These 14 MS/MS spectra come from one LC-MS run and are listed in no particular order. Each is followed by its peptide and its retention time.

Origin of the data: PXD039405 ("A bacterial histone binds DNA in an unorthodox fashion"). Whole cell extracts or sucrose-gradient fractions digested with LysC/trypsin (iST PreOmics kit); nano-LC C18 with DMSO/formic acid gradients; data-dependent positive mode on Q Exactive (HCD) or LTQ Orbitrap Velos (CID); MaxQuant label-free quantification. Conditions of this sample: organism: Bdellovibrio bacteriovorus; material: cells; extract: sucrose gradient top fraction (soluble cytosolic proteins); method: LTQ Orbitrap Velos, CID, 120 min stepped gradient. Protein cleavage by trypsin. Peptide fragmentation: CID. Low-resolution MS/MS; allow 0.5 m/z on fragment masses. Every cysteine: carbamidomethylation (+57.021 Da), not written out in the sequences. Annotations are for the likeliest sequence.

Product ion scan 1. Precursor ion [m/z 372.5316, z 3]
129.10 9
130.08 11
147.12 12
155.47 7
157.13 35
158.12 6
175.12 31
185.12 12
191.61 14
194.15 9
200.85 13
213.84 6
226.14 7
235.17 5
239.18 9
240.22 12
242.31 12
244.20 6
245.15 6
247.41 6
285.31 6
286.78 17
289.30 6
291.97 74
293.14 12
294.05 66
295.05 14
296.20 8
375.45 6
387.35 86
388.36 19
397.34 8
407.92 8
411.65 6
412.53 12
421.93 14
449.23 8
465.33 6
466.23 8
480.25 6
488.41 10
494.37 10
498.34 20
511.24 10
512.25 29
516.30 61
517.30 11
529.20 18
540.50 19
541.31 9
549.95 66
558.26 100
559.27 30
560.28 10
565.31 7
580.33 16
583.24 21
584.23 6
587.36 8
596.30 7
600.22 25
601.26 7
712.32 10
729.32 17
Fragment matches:
175.12  y1
387.35  y3
194.15  y3++
516.30  y4
587.36  y5
294.05  y5++
494.37  y8++
529.20  b4
600.22  b5
729.32  b6
421.93  b7++
157.13  y1-H2O
511.24  b4-H2O
388.36  y3 iso1
517.30  y4 iso1
601.26  b5 iso1
Best candidate: QRDEAEIVR
Estimated confidence: almost certain, 99%
RT (min): 34.4

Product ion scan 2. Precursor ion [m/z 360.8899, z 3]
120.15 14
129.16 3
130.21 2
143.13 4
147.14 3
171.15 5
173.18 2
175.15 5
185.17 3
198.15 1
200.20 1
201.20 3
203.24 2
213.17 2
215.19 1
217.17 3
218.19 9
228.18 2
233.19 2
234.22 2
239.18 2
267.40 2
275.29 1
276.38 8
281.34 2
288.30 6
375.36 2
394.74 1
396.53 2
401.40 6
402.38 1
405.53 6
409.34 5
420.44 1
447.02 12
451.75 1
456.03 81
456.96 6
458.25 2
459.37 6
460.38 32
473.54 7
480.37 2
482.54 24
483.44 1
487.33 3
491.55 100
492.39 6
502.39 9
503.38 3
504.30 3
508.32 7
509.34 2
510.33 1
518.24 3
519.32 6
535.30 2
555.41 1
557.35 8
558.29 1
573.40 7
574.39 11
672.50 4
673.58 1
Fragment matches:
175.15  y1
288.30  y2
401.40  y3
502.39  y4
573.40  y5
672.50  y6
456.03  y8++
491.55  y9++
171.15  b2
409.34  b4
508.32  b5
447.02  y8-H2O++
482.54  y9-H2O++
143.13  a2
402.38  y3 iso1
503.38  y4 iso1
509.34  b5 iso1
673.58  y6 iso1
Best candidate: VATHVATILR
Estimated confidence: almost certain, 99%
RT (min): 52.0

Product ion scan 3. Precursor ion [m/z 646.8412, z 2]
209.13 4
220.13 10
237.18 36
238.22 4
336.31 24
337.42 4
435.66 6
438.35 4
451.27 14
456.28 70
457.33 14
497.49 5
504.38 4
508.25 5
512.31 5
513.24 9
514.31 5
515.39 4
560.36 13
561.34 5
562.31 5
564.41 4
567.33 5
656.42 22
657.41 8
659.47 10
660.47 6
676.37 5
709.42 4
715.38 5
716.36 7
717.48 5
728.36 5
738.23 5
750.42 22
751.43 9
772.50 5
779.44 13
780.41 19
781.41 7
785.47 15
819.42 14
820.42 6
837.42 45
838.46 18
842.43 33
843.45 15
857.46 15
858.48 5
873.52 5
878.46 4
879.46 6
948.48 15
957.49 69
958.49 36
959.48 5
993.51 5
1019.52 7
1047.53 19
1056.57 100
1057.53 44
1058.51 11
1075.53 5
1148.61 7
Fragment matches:
456.28  y4
656.42  y6
785.47  y7
842.43  y8
957.49  y9
1056.57  y10
237.18  b2
336.31  b3
451.27  b4
508.25  b5
750.42  b7
837.42  b8
438.35  y4-H2O
819.42  b8-H2O
209.13  a2
457.33  y4 iso1
657.41  y6 iso1
751.43  b7 iso1
820.42  b8-H2O iso1
838.46  b8 iso1
843.45  y8 iso1
958.49  y9 iso1
1057.53  y10 iso1
Best candidate: VHVDGELSPPSR
Estimated confidence: highly likely, 90%
RT (min): 53.7

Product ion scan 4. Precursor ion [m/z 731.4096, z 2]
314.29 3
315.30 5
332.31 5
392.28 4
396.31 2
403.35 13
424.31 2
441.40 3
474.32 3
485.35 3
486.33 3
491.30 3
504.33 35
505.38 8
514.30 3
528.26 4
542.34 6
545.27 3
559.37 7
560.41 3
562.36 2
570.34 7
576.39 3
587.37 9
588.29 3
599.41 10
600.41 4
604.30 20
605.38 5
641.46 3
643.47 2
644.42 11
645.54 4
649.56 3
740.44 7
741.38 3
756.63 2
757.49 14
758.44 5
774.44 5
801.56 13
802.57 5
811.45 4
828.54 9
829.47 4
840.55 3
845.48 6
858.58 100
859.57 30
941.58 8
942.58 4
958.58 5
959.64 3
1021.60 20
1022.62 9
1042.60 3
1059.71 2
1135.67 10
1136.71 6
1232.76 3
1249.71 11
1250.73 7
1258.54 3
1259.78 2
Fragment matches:
332.31  y3
403.35  y4
504.33  y5
801.56  y8
858.58  y9
1021.60  y10
1135.67  y11
1249.71  y12
441.40  b4
604.30  b5
774.44  b7
845.48  b8
958.58  b9
1059.71  b10
314.29  y3-H2O
315.30  y3-NH3
486.33  y5-H2O
599.41  y6-H2O
840.55  y9-H2O
1232.76  y12-NH3
424.31  b4-NH3
587.37  b5-NH3
643.47  b6-H2O
644.42  b6-NH3
757.49  b7-NH3
828.54  b8-NH3
941.58  b9-NH3
1042.60  b10-NH3
576.39  a5
505.38  y5 iso1
588.29  b5-NH3 iso1
605.38  b5 iso1
645.54  b6-NH3 iso1
758.44  b7-NH3 iso1
802.57  y8 iso1
829.47  b8-NH3 iso1
859.57  y9 iso1
942.58  b9-NH3 iso1
959.64  b9 iso1
1022.62  y10 iso1
1136.71  y11 iso1
1250.73  y12 iso1
Best candidate: VLNNYGIALTAQGK
Estimated confidence: almost certain, 99%
RT (min): 95.0

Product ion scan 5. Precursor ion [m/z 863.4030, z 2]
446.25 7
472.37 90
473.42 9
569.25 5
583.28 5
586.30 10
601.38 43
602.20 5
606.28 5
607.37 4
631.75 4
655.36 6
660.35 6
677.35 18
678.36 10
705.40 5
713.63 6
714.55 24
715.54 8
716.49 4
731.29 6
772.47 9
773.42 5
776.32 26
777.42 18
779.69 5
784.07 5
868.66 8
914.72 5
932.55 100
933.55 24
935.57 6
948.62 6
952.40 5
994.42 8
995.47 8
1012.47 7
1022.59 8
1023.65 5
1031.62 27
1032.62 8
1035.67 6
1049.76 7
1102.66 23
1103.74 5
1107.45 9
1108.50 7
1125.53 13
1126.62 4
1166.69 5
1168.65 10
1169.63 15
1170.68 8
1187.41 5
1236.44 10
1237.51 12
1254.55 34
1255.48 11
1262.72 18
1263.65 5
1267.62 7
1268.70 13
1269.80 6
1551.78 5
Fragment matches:
472.37  y4
601.38  y5
714.55  y6
932.55  y8
1031.62  y9
1102.66  y10
1262.72  y11
713.63  y12++
1012.47  b9
1125.53  b10
1254.55  b11
1551.78  b14
446.25  b4-H2O
606.28  b5-H2O
677.35  b6-H2O
776.32  b7-H2O
994.42  b9-H2O
1107.45  b10-H2O
1237.51  b11-NH3
473.42  y4 iso1
602.20  y5 iso1
715.54  y6 iso1
933.55  y8 iso1
1032.62  y9 iso1
1103.74  y10 iso1
1126.62  b10 iso1
1255.48  b11 iso1
1263.65  y11 iso1
Best candidate: ENGYCAVAM[+15.9949]IEPSLR
Estimated confidence: almost certain, 99%
RT (min): 106.1

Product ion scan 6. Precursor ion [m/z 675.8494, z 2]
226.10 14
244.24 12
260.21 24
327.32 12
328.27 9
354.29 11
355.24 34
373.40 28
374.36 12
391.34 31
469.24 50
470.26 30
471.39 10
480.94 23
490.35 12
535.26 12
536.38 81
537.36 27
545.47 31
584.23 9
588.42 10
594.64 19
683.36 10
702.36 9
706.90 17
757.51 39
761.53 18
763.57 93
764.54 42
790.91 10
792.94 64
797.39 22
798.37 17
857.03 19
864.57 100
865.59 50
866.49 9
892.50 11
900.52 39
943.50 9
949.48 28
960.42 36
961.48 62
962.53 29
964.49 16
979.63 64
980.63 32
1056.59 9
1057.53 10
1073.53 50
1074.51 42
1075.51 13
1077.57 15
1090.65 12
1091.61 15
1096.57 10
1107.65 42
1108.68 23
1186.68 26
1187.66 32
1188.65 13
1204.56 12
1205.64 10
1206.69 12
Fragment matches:
260.21  y2
373.40  y3
536.38  y4
763.57  y6
864.57  y7
979.63  y8
490.35  y8++
1107.65  y9
244.24  b2
588.42  b5
1091.61  b9
1204.56  b10
1090.65  y9-NH3
226.10  b2-H2O
354.29  b3-H2O
469.24  b4-H2O
683.36  b6-H2O
797.39  b7-H2O
960.42  b8-H2O
961.48  b8-NH3
1073.53  b9-H2O
1186.68  b10-H2O
1187.66  b10-NH3
355.24  y3-H2O or b3-NH3
537.36  y4 iso1
764.54  y6 iso1
865.59  y7 iso1
980.63  y8 iso1
1074.51  b9-H2O iso1
1108.68  y9 iso1
1188.65  b10-NH3 iso1
Best candidate: QDQDTLNYLIK
Estimated confidence: almost certain, 99%
RT (min): 104.9

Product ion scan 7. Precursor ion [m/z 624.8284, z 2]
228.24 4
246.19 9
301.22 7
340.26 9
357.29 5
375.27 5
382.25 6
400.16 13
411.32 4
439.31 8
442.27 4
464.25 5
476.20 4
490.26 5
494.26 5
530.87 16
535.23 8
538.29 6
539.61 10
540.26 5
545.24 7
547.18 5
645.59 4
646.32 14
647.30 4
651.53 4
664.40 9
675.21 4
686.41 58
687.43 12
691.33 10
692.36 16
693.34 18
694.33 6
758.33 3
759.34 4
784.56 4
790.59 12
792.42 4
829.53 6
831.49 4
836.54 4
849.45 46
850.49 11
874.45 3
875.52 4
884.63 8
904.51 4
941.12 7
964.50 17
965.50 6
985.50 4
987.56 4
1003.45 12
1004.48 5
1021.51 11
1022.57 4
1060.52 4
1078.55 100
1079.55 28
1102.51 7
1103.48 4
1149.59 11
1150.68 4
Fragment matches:
246.19  y2
375.27  y3
686.41  y6
849.45  y7
964.50  y8
1021.51  y9
1078.55  y10
1149.59  y11
400.16  b5
664.40  b7
874.45  b9
1003.45  b10
1102.51  b11
357.29  y3-H2O
831.49  y7-H2O
1060.52  y10-H2O
530.87  y10-H2O++
382.25  b5-H2O
545.24  b6-H2O
646.32  b7-H2O
985.50  b10-H2O
535.23  a6
647.30  b7-H2O iso1
687.43  y6 iso1
850.49  y7 iso1
965.50  y8 iso1
1022.57  y9 iso1
1079.55  y10 iso1
1103.48  b11 iso1
1150.68  y11 iso1
Best candidate: VAGGDYTPLEVK
Estimated confidence: almost certain, 99%
RT (min): 80.4

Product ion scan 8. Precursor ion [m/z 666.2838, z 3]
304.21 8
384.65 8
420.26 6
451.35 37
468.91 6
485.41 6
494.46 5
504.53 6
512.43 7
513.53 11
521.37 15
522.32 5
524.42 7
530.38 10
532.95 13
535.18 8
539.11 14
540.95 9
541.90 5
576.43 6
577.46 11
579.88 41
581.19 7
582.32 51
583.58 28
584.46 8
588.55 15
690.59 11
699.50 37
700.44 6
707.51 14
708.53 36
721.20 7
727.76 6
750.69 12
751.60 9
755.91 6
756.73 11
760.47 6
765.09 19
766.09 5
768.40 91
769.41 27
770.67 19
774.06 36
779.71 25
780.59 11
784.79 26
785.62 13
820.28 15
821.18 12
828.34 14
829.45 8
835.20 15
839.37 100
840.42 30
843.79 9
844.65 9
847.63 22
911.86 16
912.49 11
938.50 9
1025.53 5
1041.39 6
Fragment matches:
304.21  y2
451.35  y3
582.32  y4
768.40  y5
839.37  y6
420.26  y6++
938.50  y7
1025.53  y8
513.53  y8++
828.34  b8
530.38  b11++
579.88  b12++
708.53  b14++
774.06  b15++
847.63  b16++
911.86  b17++
532.95  y9-H2O++
576.43  y10-H2O++
1041.39  b11-H2O
521.37  b11-H2O++
699.50  b14-H2O++
769.41  y5 iso1
840.42  y6 iso1
Best candidate: SHDGNMGESGSVAWMFER
Estimated confidence: almost certain, 99%
RT (min): 108.3

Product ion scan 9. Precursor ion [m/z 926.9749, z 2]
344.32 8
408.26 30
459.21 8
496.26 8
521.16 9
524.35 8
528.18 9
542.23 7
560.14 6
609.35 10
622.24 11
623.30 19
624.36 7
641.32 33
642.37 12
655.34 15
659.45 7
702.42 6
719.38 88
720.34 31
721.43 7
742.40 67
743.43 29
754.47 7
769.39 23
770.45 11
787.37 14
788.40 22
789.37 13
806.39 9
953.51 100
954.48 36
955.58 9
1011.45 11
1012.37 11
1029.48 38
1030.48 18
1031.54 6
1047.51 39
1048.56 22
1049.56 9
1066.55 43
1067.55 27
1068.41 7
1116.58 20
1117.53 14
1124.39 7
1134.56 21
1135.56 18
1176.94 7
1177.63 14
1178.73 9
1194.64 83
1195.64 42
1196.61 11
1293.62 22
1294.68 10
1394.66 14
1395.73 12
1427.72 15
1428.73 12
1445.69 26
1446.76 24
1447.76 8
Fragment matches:
408.26  y3
521.16  y4
622.24  y5
719.38  y6
806.39  y7
953.51  y8
1066.55  y9
1194.64  y10
1293.62  y11
1394.66  y12
754.47  y13++
459.21  b4
560.14  b5
659.45  b6
787.37  b7
1047.51  b9
1134.56  b10
1445.69  b13
702.42  y6-NH3
788.40  y7-H2O
1177.63  y10-NH3
542.23  b5-H2O
641.32  b6-H2O
769.39  b7-H2O
1029.48  b9-H2O
1116.58  b10-H2O
1427.72  b13-H2O
642.37  b6-H2O iso1
720.34  y6 iso1
770.45  b7-H2O iso1
954.48  y8 iso1
1067.55  y9 iso1
1135.56  b10 iso1
1178.73  y10-NH3 iso1
1195.64  y10 iso1
1294.68  y11 iso1
1395.73  y12 iso1
1446.76  b13 iso1
Best candidate: SEELTVQLFSPTINM[+15.9949]K
Estimated confidence: almost certain, 99%
RT (min): 119.8

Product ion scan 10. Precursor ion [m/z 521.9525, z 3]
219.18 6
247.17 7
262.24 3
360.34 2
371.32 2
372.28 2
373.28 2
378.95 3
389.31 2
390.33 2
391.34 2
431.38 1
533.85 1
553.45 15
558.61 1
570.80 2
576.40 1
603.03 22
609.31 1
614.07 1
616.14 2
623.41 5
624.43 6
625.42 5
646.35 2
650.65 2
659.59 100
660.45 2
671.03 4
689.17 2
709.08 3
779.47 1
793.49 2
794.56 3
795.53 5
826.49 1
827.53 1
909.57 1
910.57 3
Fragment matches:
378.95  y7++
603.03  y11++
709.08  y13++
247.17  b2
360.34  b3
650.65  y12-H2O++
219.18  a2
659.59  y6 or y12++
Best candidate: FVLVSFDPAKDTPK
Estimated confidence: almost certain, 99%
RT (min): 109.5

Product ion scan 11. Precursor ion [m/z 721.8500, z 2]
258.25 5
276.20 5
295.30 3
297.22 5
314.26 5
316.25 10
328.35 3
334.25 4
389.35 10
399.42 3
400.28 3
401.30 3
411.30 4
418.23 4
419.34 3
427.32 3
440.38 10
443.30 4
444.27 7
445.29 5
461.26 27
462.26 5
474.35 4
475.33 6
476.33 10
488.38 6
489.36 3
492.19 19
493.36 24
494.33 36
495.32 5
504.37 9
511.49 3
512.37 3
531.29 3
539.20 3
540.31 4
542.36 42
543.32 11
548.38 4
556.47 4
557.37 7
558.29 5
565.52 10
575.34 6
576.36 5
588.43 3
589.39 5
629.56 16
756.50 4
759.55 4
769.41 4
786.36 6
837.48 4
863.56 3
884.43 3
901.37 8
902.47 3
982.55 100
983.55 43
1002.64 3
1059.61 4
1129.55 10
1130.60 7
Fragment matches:
445.29  y4
542.36  y5
756.50  y7
982.55  y9
492.19  y9++
1129.55  y10
565.52  y10++
629.56  y11++
461.26  b4
558.29  b5
786.36  b7
901.37  b8
427.32  y4-H2O
297.22  b3-NH3
444.27  b4-NH3
540.31  b5-H2O
769.41  b7-NH3
884.43  b8-NH3
462.26  b4 iso1
543.32  y5 iso1
902.47  b8 iso1
983.55  y9 iso1
1130.60  y10 iso1
Best candidate: ANQM[+15.9949]PEVDPNLAK
Estimated confidence: almost certain, 99%
RT (min): 60.9

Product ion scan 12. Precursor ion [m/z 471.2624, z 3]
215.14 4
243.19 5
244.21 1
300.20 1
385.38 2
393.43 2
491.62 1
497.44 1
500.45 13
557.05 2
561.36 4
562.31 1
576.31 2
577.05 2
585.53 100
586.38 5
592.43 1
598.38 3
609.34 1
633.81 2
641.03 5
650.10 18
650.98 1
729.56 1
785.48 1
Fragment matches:
561.36  y5
785.48  y7
500.45  y9++
557.05  y10++
585.53  y11++
650.10  y12++
243.19  b2
300.20  b3
576.31  y11-H2O++
641.03  y12-H2O++
215.14  a2
562.31  y5 iso1
Best candidate: IEGLTLSHPAFAR
Estimated confidence: almost certain, 99%
RT (min): 89.1

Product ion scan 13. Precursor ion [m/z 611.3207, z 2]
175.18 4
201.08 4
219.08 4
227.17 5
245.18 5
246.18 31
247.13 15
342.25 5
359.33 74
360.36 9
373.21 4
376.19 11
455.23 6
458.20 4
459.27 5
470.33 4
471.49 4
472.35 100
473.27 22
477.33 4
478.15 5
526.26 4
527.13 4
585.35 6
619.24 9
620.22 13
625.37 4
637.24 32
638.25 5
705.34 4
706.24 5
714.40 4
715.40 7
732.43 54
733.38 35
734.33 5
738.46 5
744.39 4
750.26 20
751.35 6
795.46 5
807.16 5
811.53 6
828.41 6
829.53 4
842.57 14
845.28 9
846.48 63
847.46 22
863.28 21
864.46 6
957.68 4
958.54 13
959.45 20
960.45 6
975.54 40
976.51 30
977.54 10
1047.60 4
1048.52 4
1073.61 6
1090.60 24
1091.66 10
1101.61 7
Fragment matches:
175.18  y1
246.18  y2
359.33  y3
472.35  y4
585.35  y5
732.43  y6
846.48  y7
975.54  y8
1090.60  y9
247.13  b2
376.19  b3
637.24  b5
750.26  b6
863.28  b7
976.51  b8
1047.60  b9
342.25  y3-NH3
455.23  y4-NH3
715.40  y6-NH3
1073.61  y9-NH3
619.24  b5-H2O
620.22  b5-NH3
959.45  b8-NH3
219.08  a2
958.54  y8-NH3 or b8-H2O
360.36  y3 iso1
473.27  y4 iso1
638.25  b5 iso1
751.35  b6 iso1
847.46  y7 iso1
864.46  b7 iso1
960.45  b8-NH3 iso1
977.54  b8 iso1
1091.66  y9 iso1
Best candidate: MDENFLLIAR
Estimated confidence: almost certain, 99%
RT (min): 119.6

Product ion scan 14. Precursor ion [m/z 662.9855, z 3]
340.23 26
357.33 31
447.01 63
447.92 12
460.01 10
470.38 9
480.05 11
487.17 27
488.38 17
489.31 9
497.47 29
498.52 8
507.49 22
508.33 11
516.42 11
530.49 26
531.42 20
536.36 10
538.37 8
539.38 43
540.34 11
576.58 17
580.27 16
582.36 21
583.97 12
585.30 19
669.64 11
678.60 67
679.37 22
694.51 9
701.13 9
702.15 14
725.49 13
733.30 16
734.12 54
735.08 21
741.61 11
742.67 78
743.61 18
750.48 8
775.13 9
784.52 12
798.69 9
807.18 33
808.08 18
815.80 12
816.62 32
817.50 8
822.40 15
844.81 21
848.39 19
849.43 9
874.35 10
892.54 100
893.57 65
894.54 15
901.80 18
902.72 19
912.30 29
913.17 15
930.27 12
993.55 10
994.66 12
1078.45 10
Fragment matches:
357.33  y3
470.38  y4
694.51  y6
892.54  y8
993.55  y9
497.47  y9++
678.60  y12++
742.67  y13++
844.81  y15++
901.80  y17++
930.27  y18++
487.17  b6-NH3
539.38  b11-H2O++
340.23  b5-NH3 or y3-NH3
807.18  b16-H2O++ or y14-H2O++
893.57  y8 iso1
Best candidate: QGGGGM[+15.9949]QSM[+15.9949]QTPTSHLPIK
Estimated confidence: almost certain, 99%
RT (min): 51.5